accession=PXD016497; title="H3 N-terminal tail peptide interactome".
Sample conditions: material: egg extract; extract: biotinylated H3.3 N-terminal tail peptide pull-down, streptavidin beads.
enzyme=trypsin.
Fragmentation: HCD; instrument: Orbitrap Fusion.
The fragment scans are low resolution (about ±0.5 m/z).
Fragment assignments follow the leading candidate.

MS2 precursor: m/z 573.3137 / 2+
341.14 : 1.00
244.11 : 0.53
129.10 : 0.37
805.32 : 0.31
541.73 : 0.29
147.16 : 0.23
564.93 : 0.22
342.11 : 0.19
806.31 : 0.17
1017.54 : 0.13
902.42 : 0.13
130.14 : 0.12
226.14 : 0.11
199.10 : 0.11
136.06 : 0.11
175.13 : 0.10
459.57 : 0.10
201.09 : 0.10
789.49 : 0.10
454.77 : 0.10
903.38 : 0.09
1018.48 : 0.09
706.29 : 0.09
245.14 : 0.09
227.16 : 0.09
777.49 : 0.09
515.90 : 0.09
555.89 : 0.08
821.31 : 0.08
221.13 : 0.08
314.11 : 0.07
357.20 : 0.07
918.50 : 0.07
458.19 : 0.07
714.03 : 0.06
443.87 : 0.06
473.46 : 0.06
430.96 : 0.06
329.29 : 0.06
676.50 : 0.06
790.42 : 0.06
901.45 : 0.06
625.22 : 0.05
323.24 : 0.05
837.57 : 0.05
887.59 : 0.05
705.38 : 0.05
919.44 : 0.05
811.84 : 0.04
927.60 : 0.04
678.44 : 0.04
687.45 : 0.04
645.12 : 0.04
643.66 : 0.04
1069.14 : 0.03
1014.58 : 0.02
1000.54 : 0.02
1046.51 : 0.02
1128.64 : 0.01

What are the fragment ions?
147.16 [y1], 341.14 [y3], 789.49 [y7], 1017.54 [y9], 357.20 [b3], 706.29 [b6], 805.32 [b7], 129.10 [y1-H2O], 323.24 [y3-H2O], 1000.54 [y9-NH3], 226.14 [y2-H2O or b2-H2O], 244.11 [y2 or b2], 902.42 [y8 or b8], 790.42 [y7 13C], 806.31 [b7 13C], 1018.48 [y9 13C]

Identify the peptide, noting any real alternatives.
KDIDSFVPPK - confident, 99%